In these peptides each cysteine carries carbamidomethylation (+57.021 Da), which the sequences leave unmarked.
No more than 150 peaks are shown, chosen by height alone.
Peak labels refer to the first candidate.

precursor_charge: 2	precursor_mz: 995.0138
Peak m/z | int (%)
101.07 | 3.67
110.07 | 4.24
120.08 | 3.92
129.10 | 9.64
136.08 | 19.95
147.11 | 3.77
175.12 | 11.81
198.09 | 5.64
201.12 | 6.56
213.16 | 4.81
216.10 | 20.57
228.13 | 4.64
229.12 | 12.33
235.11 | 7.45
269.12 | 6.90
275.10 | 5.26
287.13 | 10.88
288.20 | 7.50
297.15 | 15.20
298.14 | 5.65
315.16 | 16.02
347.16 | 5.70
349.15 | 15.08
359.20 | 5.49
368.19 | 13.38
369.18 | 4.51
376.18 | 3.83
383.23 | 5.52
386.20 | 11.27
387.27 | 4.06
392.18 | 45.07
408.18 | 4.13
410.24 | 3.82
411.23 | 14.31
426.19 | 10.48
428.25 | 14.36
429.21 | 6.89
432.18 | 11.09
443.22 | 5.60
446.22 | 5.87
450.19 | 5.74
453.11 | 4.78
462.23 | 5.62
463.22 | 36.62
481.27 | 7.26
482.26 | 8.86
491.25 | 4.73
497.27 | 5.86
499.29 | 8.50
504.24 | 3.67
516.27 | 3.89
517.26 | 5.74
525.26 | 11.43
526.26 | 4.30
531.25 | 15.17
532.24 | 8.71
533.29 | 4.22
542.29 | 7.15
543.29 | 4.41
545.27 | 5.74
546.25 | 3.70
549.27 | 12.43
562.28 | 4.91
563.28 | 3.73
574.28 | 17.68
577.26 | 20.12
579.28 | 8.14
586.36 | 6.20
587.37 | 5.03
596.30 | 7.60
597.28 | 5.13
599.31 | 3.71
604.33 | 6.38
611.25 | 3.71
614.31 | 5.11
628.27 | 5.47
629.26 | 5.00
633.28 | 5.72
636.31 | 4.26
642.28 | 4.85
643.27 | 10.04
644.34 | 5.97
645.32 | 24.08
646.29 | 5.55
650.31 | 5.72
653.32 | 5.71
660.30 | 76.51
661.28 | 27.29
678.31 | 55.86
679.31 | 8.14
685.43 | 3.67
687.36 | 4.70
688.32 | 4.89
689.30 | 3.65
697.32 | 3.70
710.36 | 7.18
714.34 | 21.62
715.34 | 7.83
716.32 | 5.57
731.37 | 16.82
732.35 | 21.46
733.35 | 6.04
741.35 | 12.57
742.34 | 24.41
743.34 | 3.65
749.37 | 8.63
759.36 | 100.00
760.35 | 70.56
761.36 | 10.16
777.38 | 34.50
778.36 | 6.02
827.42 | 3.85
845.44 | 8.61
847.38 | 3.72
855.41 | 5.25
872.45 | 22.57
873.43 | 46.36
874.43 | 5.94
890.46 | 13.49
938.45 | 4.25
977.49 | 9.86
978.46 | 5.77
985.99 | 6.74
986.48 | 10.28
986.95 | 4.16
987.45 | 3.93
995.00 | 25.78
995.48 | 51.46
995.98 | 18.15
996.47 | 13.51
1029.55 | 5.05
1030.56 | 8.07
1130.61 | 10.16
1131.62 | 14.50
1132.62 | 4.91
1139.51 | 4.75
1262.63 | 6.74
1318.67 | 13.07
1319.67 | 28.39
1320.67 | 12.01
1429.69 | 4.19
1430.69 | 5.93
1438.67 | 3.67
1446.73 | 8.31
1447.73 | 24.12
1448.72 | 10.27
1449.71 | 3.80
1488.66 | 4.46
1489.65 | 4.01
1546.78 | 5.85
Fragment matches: [(101.07, "Imm-Q"), (175.12, "y1"), (228.13, "b3"), (288.20, "y2"), (387.27, "y3"), (426.19, "b5-NH3"), (443.22, "b5"), (525.26, "b6-NH3"), (542.29, "b6"), (543.29, "b6 isotope"), (586.36, "y5"), (653.32, "b7-H2O"), (685.43, "y6"), (938.45, "y18++"), (985.99, "parent-H2O++"), (986.48, "parent-NH3++"), (995.00, "parent++"), (1029.55, "y9"), (1130.61, "y10"), (1318.67, "y12"), (1429.69, "y13-H2O"), (1430.69, "y13-NH3"), (1447.73, "y13"), (1448.72, "y13 isotope"), (1546.78, "y14")]
Peptide call: IGGTNVQ(+0.98)GMTSEQVAQVLR - 0.50 or IGGTNVQGMTSEQVAQVLR isolated at M+1 - 0.15 or IGGTNVQGMTSEQ(+0.98)VAQVLR - 0.10
Neutral mass: 1988.013 Da

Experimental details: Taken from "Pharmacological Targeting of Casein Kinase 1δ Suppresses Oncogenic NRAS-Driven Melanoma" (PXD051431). Taxon: Homo sapiens. Experimental condition: material: cells; treatment: bait: FLAG-S-USP46; extract: tandem affinity purification (anti-FLAG then S-protein). Protein cleavage by trypsin. Instrument = Q Exactive; fragmentation = HCD.